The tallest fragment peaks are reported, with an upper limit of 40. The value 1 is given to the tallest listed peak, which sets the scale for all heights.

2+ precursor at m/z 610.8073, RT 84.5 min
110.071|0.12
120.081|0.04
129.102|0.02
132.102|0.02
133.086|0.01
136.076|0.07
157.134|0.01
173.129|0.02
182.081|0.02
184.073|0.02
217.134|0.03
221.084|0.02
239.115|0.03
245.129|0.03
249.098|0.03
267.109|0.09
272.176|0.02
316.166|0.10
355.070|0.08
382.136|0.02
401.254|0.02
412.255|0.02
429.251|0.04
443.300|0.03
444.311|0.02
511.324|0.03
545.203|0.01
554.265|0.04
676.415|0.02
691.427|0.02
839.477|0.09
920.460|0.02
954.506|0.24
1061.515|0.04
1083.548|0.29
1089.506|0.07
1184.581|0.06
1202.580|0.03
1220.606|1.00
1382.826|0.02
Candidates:
1. HEDYIRQFL, probability 0.99
Formula: C56H81N15O16 | Mass error: +1.2 ppm | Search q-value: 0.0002 | Protein: Biliverdin reductase A (BLVRA, P53004) | Position in protein: 80-88 | Observed mass: 1219.600 Da | Residues whose order the peaks leave open: I5-F8
Assigned peaks:
110.071|0.12 [imm(H)]
120.081|0.04 [imm(F)]
129.102|0.02 [unassigned]
132.102|0.02 [y1]
133.086|0.01 [unassigned]
136.076|0.07 [imm(Y)]
157.134|0.01 [unassigned]
173.129|0.02 [unassigned]
182.081|0.02 [unassigned]
184.073|0.02 [unassigned]
217.134|0.03 [unassigned]
221.084|0.02 [unassigned]
239.115|0.03 [a2]
245.129|0.03 [unassigned]
249.098|0.03 [b2-H2O]
267.109|0.09 [b2]
272.176|0.02 [unassigned]
316.166|0.10 [unassigned]
355.070|0.08 [unassigned]
382.136|0.02 [b3]
401.254|0.02 [unassigned]
412.255|0.02 [unassigned]
429.251|0.04 [unassigned]
443.300|0.03 [unassigned]
444.311|0.02 [unassigned]
511.324|0.03 [unassigned]
545.203|0.01 [b4]
554.265|0.04 [unassigned]
676.415|0.02 [y5]
691.427|0.02 [unassigned]
839.477|0.09 [y6]
920.460|0.02 [unassigned]
954.506|0.24 [y7]
1061.515|0.04 [a8]
1083.548|0.29 [y8]
1089.506|0.07 [b8]
1184.581|0.06 [unassigned]
1202.580|0.03 [unassigned]
1220.606|1.00 [prec]
1382.826|0.02 [unassigned]

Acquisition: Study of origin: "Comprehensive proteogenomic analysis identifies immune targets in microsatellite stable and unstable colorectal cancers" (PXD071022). Organism: Homo sapiens. Sample details: material: primary tumor tissue (colon); clinical group: colorectal adenocarcinoma; extract: HLA class I peptides (W6/32 immunoprecipitation). Protease digestion: not performed. What were the spectra measured on? Orbitrap Ascend.